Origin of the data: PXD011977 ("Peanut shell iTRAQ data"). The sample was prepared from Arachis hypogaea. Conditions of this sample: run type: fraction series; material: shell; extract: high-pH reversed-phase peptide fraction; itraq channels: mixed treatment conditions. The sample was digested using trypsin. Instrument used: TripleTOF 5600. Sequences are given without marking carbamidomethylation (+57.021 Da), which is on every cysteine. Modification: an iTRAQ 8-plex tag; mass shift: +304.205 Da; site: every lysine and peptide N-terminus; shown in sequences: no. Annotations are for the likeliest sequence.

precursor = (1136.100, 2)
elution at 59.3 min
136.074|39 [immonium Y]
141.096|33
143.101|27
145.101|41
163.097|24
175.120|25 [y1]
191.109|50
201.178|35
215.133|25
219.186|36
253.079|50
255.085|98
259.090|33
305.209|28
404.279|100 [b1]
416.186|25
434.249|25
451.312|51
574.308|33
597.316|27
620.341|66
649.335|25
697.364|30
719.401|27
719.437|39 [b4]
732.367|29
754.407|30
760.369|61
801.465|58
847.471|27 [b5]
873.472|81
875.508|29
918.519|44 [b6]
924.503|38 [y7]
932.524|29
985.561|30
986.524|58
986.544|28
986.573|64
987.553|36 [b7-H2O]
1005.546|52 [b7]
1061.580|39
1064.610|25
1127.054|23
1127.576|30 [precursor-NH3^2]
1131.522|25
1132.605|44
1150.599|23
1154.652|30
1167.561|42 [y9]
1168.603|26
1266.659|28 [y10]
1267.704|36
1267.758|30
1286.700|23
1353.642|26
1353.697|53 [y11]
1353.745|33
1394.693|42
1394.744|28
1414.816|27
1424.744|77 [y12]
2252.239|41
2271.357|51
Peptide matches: {"VSEVQASVNELYSLWSR": "very high"}
Intensity explained: 25%
Cleavages seen: 8 of 16
Residues the ladder does not order: S2-V4, N9-E10, L11-S16